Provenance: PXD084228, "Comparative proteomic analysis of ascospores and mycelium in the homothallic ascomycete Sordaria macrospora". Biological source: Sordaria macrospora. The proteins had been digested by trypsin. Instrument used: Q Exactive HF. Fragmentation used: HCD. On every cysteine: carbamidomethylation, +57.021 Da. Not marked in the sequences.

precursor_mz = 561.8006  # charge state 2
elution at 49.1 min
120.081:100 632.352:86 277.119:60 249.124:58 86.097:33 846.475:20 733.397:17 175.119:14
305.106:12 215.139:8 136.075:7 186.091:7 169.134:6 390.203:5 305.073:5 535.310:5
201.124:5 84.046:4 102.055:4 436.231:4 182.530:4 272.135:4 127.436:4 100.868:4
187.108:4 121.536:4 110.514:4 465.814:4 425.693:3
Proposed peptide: FELTPVFNR (prob. 99%)
Share of listed intensity explained: 85%
Cleavages seen: 5 of 8
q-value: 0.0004
Source protein: Glycylpeptide N-tetradecanoyltransferase (SMACR_07452, A0A8S8ZCQ8)
Position in protein: 405-413
Protein's organism: Sordaria macrospora
Measured neutral mass: 1121.587 Da
Order not fixed by the main ion series: F1-E2, P5-V6, F7-N8
Fragment matches: 84.05 imm E-H2O, 86.10 imm L/I, 102.06 imm E, 120.08 imm F, 175.12 y1, 215.14 int. LT, 249.12 a2, 272.14 y2-NH3, 277.12 b2, 390.20 b3, 436.23 y3, 632.35 y5, 733.40 y6, 846.48 y7